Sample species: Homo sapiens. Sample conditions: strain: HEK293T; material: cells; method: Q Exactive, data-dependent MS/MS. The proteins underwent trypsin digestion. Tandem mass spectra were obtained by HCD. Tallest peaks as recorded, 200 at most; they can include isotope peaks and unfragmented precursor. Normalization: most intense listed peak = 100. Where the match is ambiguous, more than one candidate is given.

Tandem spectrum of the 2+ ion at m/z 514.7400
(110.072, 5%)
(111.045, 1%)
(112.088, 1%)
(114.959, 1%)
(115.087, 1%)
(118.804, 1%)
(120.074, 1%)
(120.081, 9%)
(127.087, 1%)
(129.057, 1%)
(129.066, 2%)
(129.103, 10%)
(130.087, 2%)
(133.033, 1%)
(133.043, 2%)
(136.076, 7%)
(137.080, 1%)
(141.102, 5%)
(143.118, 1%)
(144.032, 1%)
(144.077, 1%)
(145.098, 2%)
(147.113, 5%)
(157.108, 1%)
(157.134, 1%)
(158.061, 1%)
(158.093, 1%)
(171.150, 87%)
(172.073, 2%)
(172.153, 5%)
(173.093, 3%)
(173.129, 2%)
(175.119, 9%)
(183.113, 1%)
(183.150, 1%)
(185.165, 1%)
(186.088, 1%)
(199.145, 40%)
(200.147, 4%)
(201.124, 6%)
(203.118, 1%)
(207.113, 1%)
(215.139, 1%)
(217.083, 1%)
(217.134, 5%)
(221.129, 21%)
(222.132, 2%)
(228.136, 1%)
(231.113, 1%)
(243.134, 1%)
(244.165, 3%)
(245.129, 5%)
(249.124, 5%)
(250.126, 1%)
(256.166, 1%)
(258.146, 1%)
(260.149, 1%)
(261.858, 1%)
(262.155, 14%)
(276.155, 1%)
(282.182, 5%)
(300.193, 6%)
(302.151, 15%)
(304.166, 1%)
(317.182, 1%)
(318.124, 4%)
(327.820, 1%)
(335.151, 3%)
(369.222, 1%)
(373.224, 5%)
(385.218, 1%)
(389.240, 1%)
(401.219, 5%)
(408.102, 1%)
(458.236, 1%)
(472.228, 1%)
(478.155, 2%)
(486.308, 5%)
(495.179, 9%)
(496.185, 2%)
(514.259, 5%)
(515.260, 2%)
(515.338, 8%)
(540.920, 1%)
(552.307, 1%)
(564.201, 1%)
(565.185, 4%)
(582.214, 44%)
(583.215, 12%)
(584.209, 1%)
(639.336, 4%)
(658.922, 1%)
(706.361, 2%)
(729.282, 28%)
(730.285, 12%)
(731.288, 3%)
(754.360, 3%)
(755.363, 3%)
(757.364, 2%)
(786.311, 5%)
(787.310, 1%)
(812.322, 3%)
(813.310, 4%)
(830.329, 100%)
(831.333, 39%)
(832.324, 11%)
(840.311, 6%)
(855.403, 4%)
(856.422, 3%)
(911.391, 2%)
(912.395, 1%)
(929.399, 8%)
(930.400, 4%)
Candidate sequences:
#1 VVTFSC(+57.02)C(+57.02)R, confident, 99%
Mass error: +7.3 ppm; Protein's organism: Homo sapiens; Observed mass: 1027.465 Da; Residues whose order the peaks leave open: none
Fragment matches: immonium R-NH3 112.09 | immonium F 120.08 | immonium C(cam) 133.04 | y1-H2O 157.11 | y1-NH3 158.09 | a2 171.15 | a2 iso1 172.15 | int. VT-CO 173.13 | y1 175.12 | int. VT-H2O 183.11 | b2 199.15 | b2 iso1 200.15 | int. VT 201.12 | int. TF-CO 221.13 | int. TF-CO iso1 222.13 | int. TF-H2O 231.11 | int. TF 249.12 | int. TF iso1 250.13 | b3-H2O 282.18 | b3 300.19 | y2-NH3 318.12 | y2 335.15 | int. SC(+57.02)C(+57.02) 408.10 | y3-NH3 478.16 | y3 495.18 | int. TFSC(+57.02) 496.19 | y4-H2O 564.20 | y4-NH3 565.19 | y4 582.21 | y4 iso1 583.22 | y5 729.28 | y5 iso1 730.29 | y5 iso2 731.29 | y6-H2O 812.32 | y6-NH3 813.31 | y6 830.33 | y6 iso1 831.33 | y7-H2O 911.39 | y7-H2O iso1 912.40 | y7 929.40 | y7 iso1 930.40